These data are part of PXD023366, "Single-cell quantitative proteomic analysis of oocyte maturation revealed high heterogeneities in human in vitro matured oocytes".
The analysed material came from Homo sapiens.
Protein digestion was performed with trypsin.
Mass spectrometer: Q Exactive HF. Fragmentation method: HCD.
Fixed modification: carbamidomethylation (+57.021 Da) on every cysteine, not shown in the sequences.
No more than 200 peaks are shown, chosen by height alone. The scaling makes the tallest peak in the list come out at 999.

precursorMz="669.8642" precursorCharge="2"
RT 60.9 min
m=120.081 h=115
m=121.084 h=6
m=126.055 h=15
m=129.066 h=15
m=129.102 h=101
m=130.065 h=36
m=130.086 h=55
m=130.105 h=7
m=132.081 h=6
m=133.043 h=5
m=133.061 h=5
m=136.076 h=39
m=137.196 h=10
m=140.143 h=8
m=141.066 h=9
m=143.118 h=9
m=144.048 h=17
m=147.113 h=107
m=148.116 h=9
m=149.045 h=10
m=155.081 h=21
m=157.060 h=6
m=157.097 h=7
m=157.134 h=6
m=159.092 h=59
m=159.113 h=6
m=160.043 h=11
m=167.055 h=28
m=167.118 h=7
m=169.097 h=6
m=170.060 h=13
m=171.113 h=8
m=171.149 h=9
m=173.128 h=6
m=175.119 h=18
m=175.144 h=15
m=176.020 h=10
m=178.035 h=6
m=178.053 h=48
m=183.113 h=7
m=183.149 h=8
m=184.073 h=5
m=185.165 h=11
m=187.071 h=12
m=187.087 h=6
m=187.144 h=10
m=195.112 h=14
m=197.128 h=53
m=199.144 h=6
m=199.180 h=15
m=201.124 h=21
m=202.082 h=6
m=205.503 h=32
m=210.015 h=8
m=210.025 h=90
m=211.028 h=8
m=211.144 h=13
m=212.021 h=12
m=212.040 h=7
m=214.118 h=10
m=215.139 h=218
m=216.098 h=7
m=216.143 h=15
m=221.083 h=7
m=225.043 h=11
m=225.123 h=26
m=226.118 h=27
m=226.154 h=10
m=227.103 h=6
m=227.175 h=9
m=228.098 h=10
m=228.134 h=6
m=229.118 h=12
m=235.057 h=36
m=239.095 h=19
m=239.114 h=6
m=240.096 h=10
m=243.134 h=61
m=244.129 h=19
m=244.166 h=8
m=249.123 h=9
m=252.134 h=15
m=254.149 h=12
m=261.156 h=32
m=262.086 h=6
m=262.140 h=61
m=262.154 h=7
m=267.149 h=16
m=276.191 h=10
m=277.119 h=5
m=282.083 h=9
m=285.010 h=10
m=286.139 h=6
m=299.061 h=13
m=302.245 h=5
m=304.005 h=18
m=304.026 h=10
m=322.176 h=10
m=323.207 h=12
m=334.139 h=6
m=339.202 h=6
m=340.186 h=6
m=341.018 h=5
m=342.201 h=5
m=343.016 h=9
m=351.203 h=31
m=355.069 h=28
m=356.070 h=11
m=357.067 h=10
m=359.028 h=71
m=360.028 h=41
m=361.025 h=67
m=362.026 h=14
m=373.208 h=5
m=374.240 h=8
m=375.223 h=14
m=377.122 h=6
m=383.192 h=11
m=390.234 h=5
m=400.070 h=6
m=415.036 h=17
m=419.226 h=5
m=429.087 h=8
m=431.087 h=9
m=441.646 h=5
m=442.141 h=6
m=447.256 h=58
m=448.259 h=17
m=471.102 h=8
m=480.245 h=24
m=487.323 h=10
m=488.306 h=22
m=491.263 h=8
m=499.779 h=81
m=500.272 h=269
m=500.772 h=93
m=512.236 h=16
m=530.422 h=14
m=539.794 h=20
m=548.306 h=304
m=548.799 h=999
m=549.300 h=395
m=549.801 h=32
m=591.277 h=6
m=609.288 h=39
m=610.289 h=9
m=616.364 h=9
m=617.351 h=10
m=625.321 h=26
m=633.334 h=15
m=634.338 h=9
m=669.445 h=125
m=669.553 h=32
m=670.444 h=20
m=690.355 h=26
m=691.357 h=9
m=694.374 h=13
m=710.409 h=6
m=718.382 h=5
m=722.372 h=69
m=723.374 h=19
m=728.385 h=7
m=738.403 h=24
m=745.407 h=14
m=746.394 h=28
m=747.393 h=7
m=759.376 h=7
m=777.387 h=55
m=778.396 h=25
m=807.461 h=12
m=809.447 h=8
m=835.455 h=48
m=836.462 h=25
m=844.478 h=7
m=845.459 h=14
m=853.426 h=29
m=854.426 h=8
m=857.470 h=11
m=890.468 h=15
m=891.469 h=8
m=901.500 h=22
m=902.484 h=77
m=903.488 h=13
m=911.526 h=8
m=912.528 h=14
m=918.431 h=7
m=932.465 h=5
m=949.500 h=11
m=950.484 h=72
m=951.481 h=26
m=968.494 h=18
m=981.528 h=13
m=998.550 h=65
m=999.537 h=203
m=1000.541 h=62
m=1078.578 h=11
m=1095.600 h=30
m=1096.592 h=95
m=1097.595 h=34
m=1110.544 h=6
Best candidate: ELPPGVEELLN[Deamidated]K [0.99]
Modified residues: deamidation on N11
Error: +4.5 ppm
Share of listed intensity explained: 55%
Cleavages seen: 10 of 11
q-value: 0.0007
Source protein: Major vault protein (MVP, Q14764)
Order not shown by the fragments: E1-L2
Ions assigned:
147.113	y1
262.140	y2
375.223	y3
488.306	y4
617.351	y5
746.394	y6
845.459	y7
902.484	y8
999.537	y9
500.272	y9^2
1096.592	y10
548.799	y10^2
243.134	b2
340.186	b3
722.372	b7
129.102	y1-H2O
130.086	y1-NH3
244.129	y2-H2O
728.385	y6-H2O
981.528	y9-H2O
491.263	y9-H2O^2
1078.578	y10-H2O
539.794	y10-H2O^2
225.123	b2-H2O
322.176	b3-H2O
419.226	b4-H2O
215.139	a2
694.374	a7
155.081	int(PG)
157.097	int(GV)
167.118	int(PP-CO)
183.149	int(LP-CO)
195.112	int(PP)
199.180	int(LL-CO)
201.124	int(VE-CO)
211.144	int(LP)
227.175	int(LL)
229.118	int(VE)
252.134	int(PPG)
254.149	int(PGV)
286.139	int(GVE)
342.201	int(LLN[Deamidated])
351.203	int(PPGV)
383.192	int(PGVE)
480.245	int(PPGVE)
512.236	int(PGVEE)
609.288	int(PPGVEE)
625.321	int(PGVEEL)
130.105	y1-H2O isotope
148.116	y1 isotope
216.143	a2 isotope
500.772	y9^2 isotope
549.300	y10^2 isotope
549.801	y10^2 2nd isotope
610.289	int(PPGVEE) isotope
723.374	b7 isotope
747.393	y6 isotope
903.488	y8 isotope
1000.541	y9 isotope
1097.595	y10 isotope